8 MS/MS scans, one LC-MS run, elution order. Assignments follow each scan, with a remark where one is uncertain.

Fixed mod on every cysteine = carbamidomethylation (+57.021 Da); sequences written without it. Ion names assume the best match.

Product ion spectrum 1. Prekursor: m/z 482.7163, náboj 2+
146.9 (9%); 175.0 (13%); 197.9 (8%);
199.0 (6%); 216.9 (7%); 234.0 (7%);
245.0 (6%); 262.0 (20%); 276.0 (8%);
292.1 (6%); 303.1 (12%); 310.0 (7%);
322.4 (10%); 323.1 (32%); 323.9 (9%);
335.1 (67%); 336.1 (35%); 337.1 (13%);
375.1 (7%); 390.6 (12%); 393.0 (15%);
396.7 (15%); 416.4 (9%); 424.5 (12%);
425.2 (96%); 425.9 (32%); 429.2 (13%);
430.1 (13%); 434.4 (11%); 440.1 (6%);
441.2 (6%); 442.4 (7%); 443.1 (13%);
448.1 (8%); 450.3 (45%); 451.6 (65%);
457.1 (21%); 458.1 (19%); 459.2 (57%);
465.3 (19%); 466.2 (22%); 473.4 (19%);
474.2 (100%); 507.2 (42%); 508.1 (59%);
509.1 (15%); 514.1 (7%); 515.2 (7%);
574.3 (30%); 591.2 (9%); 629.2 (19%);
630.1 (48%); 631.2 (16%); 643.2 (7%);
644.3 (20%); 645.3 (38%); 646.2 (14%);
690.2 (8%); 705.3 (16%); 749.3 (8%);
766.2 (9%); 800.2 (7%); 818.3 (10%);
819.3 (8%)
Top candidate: unknown

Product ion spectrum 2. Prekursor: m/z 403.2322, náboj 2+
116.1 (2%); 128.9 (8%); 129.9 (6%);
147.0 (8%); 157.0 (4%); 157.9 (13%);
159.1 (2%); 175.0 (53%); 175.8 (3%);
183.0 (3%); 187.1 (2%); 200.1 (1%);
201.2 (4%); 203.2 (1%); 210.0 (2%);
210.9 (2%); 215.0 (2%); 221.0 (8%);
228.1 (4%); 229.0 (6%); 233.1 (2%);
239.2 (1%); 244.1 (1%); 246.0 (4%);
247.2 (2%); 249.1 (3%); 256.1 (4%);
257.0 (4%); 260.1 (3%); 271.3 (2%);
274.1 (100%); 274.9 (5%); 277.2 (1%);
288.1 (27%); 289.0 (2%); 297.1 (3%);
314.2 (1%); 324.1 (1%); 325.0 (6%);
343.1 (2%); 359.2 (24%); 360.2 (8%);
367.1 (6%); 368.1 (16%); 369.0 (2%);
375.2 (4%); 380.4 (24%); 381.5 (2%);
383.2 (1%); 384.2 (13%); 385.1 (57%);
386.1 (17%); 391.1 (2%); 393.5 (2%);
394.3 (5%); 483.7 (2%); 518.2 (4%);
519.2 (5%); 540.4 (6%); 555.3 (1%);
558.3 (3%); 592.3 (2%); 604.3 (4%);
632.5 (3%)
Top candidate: unknown

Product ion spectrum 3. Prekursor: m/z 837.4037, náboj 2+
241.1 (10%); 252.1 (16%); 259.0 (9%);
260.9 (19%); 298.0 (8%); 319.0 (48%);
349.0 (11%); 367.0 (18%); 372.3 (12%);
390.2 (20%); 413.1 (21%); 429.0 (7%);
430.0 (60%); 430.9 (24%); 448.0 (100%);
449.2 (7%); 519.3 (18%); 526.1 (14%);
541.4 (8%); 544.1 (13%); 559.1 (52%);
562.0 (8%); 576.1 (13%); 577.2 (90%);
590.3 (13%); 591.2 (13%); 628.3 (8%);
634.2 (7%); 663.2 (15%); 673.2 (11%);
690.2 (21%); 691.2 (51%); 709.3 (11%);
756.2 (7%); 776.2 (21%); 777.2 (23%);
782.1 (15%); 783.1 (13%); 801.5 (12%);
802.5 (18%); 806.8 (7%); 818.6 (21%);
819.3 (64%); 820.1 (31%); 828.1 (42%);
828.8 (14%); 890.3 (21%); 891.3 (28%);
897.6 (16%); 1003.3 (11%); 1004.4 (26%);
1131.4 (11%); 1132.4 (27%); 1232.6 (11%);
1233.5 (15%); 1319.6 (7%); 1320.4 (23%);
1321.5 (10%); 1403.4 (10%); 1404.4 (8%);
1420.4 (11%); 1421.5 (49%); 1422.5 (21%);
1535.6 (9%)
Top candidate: no confident match

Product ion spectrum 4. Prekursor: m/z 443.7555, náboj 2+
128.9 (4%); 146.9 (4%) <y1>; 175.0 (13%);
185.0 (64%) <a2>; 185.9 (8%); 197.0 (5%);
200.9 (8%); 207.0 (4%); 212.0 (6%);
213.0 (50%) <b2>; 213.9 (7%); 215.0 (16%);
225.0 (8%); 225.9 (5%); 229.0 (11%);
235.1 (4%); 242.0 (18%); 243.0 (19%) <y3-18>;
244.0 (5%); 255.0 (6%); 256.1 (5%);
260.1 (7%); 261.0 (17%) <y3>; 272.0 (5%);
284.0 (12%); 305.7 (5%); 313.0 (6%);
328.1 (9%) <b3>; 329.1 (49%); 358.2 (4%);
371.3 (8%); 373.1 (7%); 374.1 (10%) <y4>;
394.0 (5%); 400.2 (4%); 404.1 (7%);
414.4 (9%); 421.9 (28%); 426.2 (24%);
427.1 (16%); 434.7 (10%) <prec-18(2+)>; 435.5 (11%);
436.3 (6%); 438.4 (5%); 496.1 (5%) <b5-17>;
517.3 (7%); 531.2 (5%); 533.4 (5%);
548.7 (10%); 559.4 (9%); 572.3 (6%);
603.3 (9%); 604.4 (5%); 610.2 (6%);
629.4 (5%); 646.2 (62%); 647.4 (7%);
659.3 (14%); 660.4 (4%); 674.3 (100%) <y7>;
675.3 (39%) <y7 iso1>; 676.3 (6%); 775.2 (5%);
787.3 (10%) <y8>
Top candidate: VLDNAIGGK (70%); or another sequence or form (30%)

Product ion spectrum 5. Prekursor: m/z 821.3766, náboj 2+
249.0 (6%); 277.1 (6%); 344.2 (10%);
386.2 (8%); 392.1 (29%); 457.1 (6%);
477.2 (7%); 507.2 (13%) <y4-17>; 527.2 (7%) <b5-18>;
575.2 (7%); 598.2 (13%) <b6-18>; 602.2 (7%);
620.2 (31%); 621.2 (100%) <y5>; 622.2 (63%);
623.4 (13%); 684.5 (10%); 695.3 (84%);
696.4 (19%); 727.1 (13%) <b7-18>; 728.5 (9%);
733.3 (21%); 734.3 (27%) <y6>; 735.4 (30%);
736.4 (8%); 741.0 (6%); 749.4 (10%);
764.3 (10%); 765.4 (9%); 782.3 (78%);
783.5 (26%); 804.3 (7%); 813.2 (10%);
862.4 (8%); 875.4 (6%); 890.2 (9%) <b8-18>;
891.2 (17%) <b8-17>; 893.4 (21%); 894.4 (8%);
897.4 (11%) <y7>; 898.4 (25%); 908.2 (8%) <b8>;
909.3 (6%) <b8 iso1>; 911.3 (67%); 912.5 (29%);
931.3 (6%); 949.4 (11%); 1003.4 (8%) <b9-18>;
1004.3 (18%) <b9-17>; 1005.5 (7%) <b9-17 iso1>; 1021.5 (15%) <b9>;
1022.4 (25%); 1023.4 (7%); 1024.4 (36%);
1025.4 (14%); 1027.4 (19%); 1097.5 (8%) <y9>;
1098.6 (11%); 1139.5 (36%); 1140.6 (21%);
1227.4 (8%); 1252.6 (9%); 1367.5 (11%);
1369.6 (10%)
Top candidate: ETGQEAEYLPEGYR (90%)

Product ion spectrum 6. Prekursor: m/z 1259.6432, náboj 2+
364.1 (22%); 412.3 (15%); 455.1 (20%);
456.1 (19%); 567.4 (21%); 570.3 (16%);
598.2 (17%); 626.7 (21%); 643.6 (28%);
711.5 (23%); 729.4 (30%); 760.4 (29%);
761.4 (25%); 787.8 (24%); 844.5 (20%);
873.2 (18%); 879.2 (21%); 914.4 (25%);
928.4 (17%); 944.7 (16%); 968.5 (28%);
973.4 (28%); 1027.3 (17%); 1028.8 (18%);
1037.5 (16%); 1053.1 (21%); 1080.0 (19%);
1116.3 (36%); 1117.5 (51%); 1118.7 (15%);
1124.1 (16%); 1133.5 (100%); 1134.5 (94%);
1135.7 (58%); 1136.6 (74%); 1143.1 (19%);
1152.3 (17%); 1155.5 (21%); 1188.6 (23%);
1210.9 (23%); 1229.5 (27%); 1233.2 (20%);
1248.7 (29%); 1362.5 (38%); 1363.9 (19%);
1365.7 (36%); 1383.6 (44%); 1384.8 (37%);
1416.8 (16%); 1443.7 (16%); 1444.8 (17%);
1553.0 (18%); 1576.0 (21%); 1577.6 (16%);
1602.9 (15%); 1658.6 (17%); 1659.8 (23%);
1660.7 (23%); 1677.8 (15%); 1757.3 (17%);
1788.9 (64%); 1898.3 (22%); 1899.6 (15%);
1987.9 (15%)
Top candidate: unknown

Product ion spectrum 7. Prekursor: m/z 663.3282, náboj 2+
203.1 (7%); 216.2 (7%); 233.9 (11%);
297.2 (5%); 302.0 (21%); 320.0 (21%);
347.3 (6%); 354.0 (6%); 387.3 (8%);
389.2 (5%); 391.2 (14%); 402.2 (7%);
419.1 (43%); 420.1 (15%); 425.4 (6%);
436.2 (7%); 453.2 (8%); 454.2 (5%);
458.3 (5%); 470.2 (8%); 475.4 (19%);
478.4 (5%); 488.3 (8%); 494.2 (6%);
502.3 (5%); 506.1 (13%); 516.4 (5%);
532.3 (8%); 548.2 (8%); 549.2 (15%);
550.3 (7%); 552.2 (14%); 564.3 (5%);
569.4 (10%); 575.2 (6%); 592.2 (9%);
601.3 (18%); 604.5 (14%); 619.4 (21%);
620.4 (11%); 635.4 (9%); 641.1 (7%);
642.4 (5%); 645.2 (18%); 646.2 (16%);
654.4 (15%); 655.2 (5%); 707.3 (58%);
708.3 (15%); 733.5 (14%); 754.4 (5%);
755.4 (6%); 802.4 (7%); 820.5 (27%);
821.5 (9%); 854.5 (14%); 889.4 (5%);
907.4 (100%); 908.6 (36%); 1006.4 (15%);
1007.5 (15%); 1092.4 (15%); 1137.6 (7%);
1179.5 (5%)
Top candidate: no reliable match

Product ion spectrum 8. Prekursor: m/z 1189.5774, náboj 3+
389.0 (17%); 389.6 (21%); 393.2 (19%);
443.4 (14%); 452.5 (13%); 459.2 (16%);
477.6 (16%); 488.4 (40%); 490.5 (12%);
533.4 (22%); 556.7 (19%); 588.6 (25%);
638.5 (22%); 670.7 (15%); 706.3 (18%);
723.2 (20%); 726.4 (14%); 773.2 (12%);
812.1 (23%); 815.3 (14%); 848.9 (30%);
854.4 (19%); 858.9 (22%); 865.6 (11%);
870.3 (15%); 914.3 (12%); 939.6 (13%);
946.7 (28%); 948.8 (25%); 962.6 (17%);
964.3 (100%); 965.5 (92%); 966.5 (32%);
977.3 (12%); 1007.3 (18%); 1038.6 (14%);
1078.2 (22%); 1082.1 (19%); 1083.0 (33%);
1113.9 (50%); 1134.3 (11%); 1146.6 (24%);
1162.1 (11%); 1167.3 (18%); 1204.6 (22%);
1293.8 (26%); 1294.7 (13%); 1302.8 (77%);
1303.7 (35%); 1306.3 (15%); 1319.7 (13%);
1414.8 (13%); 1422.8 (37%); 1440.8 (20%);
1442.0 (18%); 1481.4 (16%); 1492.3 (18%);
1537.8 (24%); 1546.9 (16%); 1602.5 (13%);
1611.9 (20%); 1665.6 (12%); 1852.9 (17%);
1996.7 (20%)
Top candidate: unknown

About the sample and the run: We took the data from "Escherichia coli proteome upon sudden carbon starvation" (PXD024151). The sample was sourced from Escherichia coli. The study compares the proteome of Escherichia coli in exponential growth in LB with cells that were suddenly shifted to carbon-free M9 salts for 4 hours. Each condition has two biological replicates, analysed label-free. Protease for the digest: trypsin. Fragmentation was carried out by CID, with LTQ Orbitrap Elite as the instrument. Fragment m/z values are accurate only to about 0.5.